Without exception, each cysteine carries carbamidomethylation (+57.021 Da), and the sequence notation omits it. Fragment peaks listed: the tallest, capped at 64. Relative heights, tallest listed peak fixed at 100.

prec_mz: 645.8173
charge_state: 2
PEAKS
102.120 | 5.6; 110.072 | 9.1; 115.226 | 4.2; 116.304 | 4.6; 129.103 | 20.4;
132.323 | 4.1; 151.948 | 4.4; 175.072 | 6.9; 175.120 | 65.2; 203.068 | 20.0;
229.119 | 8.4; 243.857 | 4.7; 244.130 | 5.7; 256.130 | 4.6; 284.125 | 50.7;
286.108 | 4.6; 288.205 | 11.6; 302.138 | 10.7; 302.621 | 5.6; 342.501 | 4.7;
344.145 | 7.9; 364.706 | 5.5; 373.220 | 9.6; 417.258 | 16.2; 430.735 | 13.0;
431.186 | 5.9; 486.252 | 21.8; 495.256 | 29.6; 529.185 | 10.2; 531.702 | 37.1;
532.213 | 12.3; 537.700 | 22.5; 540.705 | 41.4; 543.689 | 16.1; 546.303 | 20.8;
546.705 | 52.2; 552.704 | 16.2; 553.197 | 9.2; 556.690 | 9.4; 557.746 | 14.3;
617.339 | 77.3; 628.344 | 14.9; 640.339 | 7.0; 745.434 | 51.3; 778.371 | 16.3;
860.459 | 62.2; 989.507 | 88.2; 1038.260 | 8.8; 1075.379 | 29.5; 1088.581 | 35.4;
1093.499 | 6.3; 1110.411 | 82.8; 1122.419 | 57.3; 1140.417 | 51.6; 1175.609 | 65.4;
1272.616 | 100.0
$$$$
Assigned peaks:
ion	m/z
y1+	175.120
y3+	417.258
y4+	546.303
y5+	617.339
y6+	745.434
y6++	373.220
y7+	860.459
y7++	430.735
y8+	989.507
y8++	495.256
y9+	1088.581
y10+	1175.609
b2+	203.068
b3+	302.138
y6-NH3++	364.706
y8-H2O++	486.252
b3-H2O+	284.125
a2+	175.072
VE internal	229.119
DK internal	244.130
VED internal	344.145
Likeliest peptide: DSVEDKAENKR
Estimated probability: 99%
PTMs: none; Cleavages seen: 9 of 10; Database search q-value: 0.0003; Observed mass: 1289.620 Da; Residues the ladder does not order: N9-K10

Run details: Derived from Enterobacter cloacae. Experimental condition: strain: ATCC 23355; material: cell lysate; extract: streptavidin enrichment of click-labelled proteins. Proteolytic enzyme: trypsin. MS instrument: Q Exactive Plus. Peaks come from MaxQuant's processed lists, in which most multiply charged fragments are given as 1+.